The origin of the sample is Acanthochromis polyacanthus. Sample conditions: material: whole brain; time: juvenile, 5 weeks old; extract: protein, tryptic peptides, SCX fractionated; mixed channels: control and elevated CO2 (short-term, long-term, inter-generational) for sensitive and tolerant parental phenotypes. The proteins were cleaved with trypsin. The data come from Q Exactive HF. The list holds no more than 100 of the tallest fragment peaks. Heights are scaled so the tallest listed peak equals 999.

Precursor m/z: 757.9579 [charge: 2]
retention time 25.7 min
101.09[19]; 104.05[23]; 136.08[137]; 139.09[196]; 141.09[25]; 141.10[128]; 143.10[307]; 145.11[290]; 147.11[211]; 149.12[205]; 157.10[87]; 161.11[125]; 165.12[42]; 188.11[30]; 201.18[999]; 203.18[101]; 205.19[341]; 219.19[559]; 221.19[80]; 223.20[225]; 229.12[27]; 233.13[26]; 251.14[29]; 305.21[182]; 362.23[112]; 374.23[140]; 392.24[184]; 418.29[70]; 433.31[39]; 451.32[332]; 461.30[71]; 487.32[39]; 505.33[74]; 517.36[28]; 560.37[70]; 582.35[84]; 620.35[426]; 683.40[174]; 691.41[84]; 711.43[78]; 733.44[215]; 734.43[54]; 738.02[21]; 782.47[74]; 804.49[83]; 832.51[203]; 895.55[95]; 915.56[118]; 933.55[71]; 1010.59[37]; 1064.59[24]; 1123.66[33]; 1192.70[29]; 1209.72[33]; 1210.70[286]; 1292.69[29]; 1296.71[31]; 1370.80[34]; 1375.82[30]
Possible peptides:
1) (itraq8)-SLDLVTMK(itraq8) (65%)
2) (itraq8)-SIDLVTMK(itraq8) (35%)
Leucine and isoleucine cannot be told apart here.
Ions assigned, taking the likeliest candidate: 104.05 (imm M) | 305.21 (whole tag) | 392.24 (b1) | 433.31 (y1-H2O) | 451.32 (y1) | 487.32 (b2-H2O) | 505.33 (b2) | 582.35 (y2) | 620.35 (b3) | 683.40 (y3) | 733.44 (b4) | 782.47 (y4) | 832.51 (b5) | 895.55 (y5) | 933.55 (b6) | 1010.59 (y6) | 1064.59 (b7) | 1123.66 (y7)
Probably mixed in: (itraq8)-GVVMLPYK(itraq8) (2+, m/z 757.96): 461.30 (b2) | 560.37 (b3) | 691.41 (b4) | 711.43 (y3) | 804.49 (b5)